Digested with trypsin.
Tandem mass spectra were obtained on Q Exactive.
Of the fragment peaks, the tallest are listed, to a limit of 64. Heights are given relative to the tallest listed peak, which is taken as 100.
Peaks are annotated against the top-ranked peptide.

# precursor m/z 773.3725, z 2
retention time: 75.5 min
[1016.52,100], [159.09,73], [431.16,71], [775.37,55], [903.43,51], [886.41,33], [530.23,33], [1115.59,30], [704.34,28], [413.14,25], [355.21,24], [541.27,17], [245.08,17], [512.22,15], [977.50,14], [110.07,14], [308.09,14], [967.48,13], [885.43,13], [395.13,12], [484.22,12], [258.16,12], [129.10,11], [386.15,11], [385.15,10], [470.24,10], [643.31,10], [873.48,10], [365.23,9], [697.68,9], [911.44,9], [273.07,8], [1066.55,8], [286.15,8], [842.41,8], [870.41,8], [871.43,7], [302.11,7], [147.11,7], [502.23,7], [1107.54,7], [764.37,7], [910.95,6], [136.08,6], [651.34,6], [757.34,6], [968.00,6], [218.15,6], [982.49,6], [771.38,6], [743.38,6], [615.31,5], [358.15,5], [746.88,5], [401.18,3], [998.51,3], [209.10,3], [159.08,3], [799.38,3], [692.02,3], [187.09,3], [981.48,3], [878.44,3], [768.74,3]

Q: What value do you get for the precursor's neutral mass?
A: The neutral mass is 1544.730 Da, from (m/z − 1.00728) × 2.

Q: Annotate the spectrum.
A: y1 +K = 147.11; y2 +A = 218.15; y3 +H = 355.21; y4 +D = 470.24; y5 +A = 541.27; y6 +Y = 704.34; y7 +A = 775.37; y8 +Q = 903.43; y9 +L = 1016.52; y10 +V = 1115.59; y11 2+ +W = 651.34; b2 +ED = 245.08; b3 +W = 431.16; b4 +V = 530.23; b5 +L = 643.31; b7 +QA = 842.41; y1-H2O = 129.10; y8-H2O = 885.43; y8-NH3 = 886.41; y9-H2O = 998.51; b3-H2O = 413.14; b4-H2O = 512.22; a4 = 502.23; a5 = 615.31; precursor-H2O 2+ = 764.37; int(HA) = 209.10; int(WV-CO) = 258.16; int(WV) = 286.15; int(DW) = 302.11; imm. H = 110.07; imm. Y = 136.08; imm. W = 159.09

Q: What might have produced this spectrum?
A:
* EDWVLQAYADHAK (prob. 99%)

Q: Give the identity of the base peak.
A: For m/z 1016.52, the assignment is y9: the last 9 residues (LQAYADHAK), charge 1+.